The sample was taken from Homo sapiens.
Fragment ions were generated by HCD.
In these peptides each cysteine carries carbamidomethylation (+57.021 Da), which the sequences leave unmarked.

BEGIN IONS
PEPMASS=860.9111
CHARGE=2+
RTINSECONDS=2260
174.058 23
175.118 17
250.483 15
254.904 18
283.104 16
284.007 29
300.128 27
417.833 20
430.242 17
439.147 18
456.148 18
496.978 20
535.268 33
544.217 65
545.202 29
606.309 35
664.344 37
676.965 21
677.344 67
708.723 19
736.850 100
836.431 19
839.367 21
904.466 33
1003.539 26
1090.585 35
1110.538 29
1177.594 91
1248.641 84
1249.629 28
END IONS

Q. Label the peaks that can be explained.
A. 535.268 = y5 | 606.309 = y6 | 677.344 = y7 | 904.466 = y9 | 1003.539 = y10 | 1177.594 = y12 | 1248.641 = y13 | 174.058 = b1 | 544.217 = b5 | 456.148 = b4-NH3 | 300.128 = NGQ internal

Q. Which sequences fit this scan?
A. [Acetyl]-MNGQASSVNIAATASEK
Estimated confidence: 99%
Also possible: none